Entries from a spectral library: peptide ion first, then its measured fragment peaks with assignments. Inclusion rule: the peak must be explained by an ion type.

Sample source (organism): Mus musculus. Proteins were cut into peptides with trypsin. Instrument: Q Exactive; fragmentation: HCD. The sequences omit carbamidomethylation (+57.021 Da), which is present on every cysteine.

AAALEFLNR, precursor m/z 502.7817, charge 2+
84.045 / 13 <imm E-H2O>
86.097 / 100 <imm L/I>
102.055 / 27 <imm E>
115.087 / 60 <a2+>
120.081 / 14 <imm F>
143.082 / 95 <b2+>
157.133 / 37 <int AL-CO>
175.119 / 28 <y1+>
185.128 / 21 <int AL>
214.119 / 76 <b3+>
215.139 / 6 <int LE-CO>
243.134 / 11 <int LE>
256.165 / 4 <int AAL>
272.136 / 7 <y2-NH3+>
289.162 / 12 <y2+>
299.209 / 7 <a4+>
314.172 / 6 <int ALE>
327.203 / 6 <b4+>
402.247 / 14 <y3+>
549.315 / 51 <y4+>
660.347 / 8 <y5-H2O+>
678.357 / 75 <y5+>
791.441 / 32 <y6+>
862.479 / 27 <y7+>
Confidence: 99%

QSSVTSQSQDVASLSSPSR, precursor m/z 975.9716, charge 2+
175.119 / 55 <y1+>
198.088 / 16 <b2-H2O+>
216.098 / 55 <b2+>
285.119 / 25 <b3-H2O+>
303.131 / 18 <b3+>
343.162 / 18 <int QDV>
359.204 / 78 <y3+>
384.187 / 45 <b4-H2O+>
385.173 / 18 <b4-NH3+>
446.238 / 51 <y4+>
486.221 / 52 <b5-NH3+>
503.249 / 21 <b5+>
533.268 / 87 <y5+>
590.279 / 21 <b6+>
646.354 / 40 <y6+>
733.384 / 72 <y7+>
804.418 / 92 <y8+>
903.490 / 31 <y9+>
966.965 / 95 <precursor-H2O++>
1018.526 / 50 <y10+>
1146.587 / 45 <y11+>
1233.604 / 100 <y12+>
1361.669 / 24 <y13+>
1448.696 / 79 <y14+>
1549.748 / 82 <y15+>
Confidence: 99%

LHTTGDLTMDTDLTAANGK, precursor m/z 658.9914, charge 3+
147.113 / 26 <y1+>
186.124 / 100 <y2-H2O+>
187.108 / 18 <y2-NH3+>
204.135 / 31 <y2+>
251.150 / 46 <b2+>
318.178 / 34 <y3+>
352.195 / 19 <b3+>
372.187 / 15 <y4-NH3+>
389.215 / 48 <y4+>
411.215 / 20 <b8-H2O++>
460.253 / 54 <y5+>
561.302 / 76 <y6+>
607.283 / 23 <b6-H2O+>
625.294 / 26 <b6+>
674.384 / 44 <y7+>
720.359 / 20 <b7-H2O+>
738.382 / 34 <b7+>
789.406 / 31 <y8+>
821.416 / 48 <b8-H2O+>
839.426 / 51 <b8+>
890.451 / 20 <y9+>
1005.478 / 46 <y10+>
Confidence: 99%

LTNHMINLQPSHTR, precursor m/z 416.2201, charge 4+
175.119 / 24 <y1+>
187.144 / 9 <a2+>
215.139 / 25 <b2+>
299.159 / 18 <y5++>
354.680 / 8 <y6-NH3++>
413.222 / 13 <y3+>
500.256 / 11 <y4+>
597.311 / 100 <y5+>
708.346 / 10 <y6-NH3+>
725.365 / 8 <y6+>
824.408 / 13 <b7+>
Confidence: 99%